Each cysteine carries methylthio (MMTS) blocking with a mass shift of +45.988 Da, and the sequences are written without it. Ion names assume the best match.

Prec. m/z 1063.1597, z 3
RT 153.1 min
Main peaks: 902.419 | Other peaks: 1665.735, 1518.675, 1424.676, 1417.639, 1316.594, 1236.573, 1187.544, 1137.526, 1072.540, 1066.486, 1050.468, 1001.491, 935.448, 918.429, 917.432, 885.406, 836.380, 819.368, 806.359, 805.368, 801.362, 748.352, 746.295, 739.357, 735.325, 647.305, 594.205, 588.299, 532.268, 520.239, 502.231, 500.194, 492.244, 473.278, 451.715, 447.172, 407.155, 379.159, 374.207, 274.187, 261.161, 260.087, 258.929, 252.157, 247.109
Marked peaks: 274.19 = y2; 532.27 = y4; 647.31 = y5; 748.35 = y6; 805.37 = y7; 902.42 = y8; 451.72 = y8 2+; 1001.49 = y9; 1072.54 = y10; 1187.54 = y11; 1316.59 = y12; 1417.64 = y13; 1518.68 = y14; 1665.74 = y15; 260.09 = b3; 407.16 = b4; 520.24 = b5; 735.33 = b7; 836.38 = b8; 935.45 = b9; 1050.47 = b10; 885.41 = y8-NH3; 492.24 = y9-H2O 2+; 502.23 = b5-H2O; 917.43 = b9-H2O; 918.43 = b9-NH3; 379.16 = a4; 247.11 = VM[+15.9949] internal; 261.16 = FI internal; 374.21 = PYI internal; 447.17 = TTED internal; 473.28 = PYIV internal; 500.19 = PGTDE internal
ID: GSDFITNTVDPYIVM[+15.9949]TTEDAVPGTDEEVR (0.99)
Mods: oxidation on M15
Molecular formula: C136H211N33O53S
Share of listed intensity explained: 89%
Bond coverage: 20 of 28
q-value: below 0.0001
Source protein: Tricalbin-3 (TCB3, Q03640)
Observed mass: 3186.457 Da
Order not fixed by the main ion series: G1-D3, T6-N7, P11-V14, V28-R29

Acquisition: The sample was taken from Saccharomyces cerevisiae. Sample details: material: whole cell lysate, affinity pulldown eluate; medium: YPD; time: mid-exponential phase. The sample was digested using trypsin. Mass spectrometer: Q Exactive.